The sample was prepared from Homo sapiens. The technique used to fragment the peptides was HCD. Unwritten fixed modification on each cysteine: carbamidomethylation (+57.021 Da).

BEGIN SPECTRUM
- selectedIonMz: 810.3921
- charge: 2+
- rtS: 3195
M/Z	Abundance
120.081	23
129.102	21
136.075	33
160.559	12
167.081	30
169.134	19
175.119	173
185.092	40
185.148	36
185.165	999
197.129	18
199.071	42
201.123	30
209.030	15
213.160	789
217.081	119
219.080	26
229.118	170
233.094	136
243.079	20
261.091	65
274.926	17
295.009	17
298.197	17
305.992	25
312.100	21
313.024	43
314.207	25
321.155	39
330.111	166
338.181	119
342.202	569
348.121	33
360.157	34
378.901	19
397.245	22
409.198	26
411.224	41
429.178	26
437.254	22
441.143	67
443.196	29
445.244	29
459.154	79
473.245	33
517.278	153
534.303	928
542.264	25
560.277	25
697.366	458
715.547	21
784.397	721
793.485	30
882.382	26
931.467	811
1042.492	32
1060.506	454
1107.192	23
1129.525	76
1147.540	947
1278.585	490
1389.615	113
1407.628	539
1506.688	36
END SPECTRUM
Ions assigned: 175.119 y1 +R; 338.181 y2 +Y; 437.254 y3 +V; 534.303 y4 +P; 697.366 y5 +Y; 784.397 y6 +S; 931.467 y7 +F; 1060.506 y8 +E; 1147.540 y9 +S; 1278.585 y10 +M; 1407.628 y11 +E; 1506.688 y12 +V; 213.160 b2 +IV; 342.202 b3 +E; 473.245 b4 +M; 560.277 b5 +S; 321.155 y2-17; 517.278 y4-17; 1042.492 y8-18; 1129.525 y9-18; 1389.615 y11-18; 542.264 b5-18; 185.165 a2; 314.207 a3; 445.244 a4; 169.134 int. PV-28; 197.129 int. PV; 199.071 int. SE-18; 201.123 int. VE-28; 217.081 int. SE; 219.080 int. MS; 229.118 int. VE; 233.094 int. EM-28; 243.079 int. EM-18; 261.091 int. EM; 330.111 int. EMS-18; 348.121 int. EMS; 360.157 int. VEM; 120.081 immonium F; 136.075 immonium Y
Candidate peptides:
#1 IVEMSEFSYPVYR (very high)
Chemical formula: C75H110N16O22S
Precursor error: -0.3 ppm
Explained intensity: 93%
Protein: RCC1 and BTB domain-containing protein 2 (RCBTB2, O95199)
Order not fixed by the main ion series: none